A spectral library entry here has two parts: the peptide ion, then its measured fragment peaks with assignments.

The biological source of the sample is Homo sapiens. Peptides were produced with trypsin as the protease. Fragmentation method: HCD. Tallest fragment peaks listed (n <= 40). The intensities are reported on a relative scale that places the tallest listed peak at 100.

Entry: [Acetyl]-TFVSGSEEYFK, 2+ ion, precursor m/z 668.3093
pic 120.081 / 5 <imm F>
pic 147.113 / 3 <y1>
pic 169.134 / 3
pic 217.135 / 4
pic 225.044 / 4
pic 239.094 / 3
pic 240.096 / 3
pic 245.129 / 64
pic 263.140 / 21 <a2>
pic 273.124 / 99 <b2-H2O>
pic 273.151 / 4
pic 291.135 / 27 <b2>
pic 294.182 / 4 <y2>
pic 317.240 / 2
pic 341.020 / 2
pic 355.071 / 20
pic 357.070 / 5
pic 359.029 / 26
pic 361.028 / 12
pic 372.191 / 23 <b3-H2O>
pic 390.204 / 4 <b3>
pic 402.270 / 5
pic 429.091 / 29
pic 459.221 / 4 <b4-H2O>
pic 496.991 / 5
pic 523.251 / 5 <y9^2>
pic 567.763 / 3
pic 582.436 / 3
pic 615.353 / 3
pic 660.336 / 16
pic 661.522 / 4
pic 783.331 / 11
pic 786.864 / 3
pic 787.371 / 3
pic 802.368 / 5 <y6>
pic 859.389 / 29 <y7>
pic 946.417 / 100 <y8>
pic 973.383 / 3
pic 983.454 / 5
pic 1045.486 / 85 <y9>
Reliability: near certain, 99%

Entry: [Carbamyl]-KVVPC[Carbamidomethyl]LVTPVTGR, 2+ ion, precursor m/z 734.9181
pic 110.071 / 18
pic 120.081 / 14
pic 127.087 / 32
pic 129.102 / 19
pic 132.076 / 9
pic 133.061 / 8
pic 136.076 / 19
pic 144.113 / 29 <a1>
pic 147.113 / 14
pic 175.119 / 15 <y1>
pic 183.148 / 10
pic 185.165 / 8
pic 211.145 / 8
pic 226.155 / 28
pic 243.108 / 18
pic 243.181 / 30 <a2>
pic 254.149 / 36 <b2-NH3>
pic 258.089 / 10 <int PC[Carbamidomethyl]>
pic 271.176 / 48 <b2>
pic 272.172 / 18
pic 275.081 / 9
pic 314.143 / 14
pic 353.218 / 18 <b3-NH3>
pic 370.244 / 27 <b3>
pic 371.176 / 10 <int PC[Carbamidomethyl]L>
pic 529.310 / 16 <y5>
pic 550.300 / 36 <y10^2>
pic 600.332 / 8
pic 630.359 / 19 <y6>
pic 631.353 / 8
pic 674.391 / 9
pic 714.897 / 9
pic 729.427 / 12 <y7>
pic 736.858 / 11
pic 745.433 / 11
pic 842.510 / 10 <y8>
pic 874.483 / 18
pic 1002.551 / 10
pic 1099.592 / 100 <y10>
pic 1198.655 / 14 <y11>
Reliability: near certain, 99%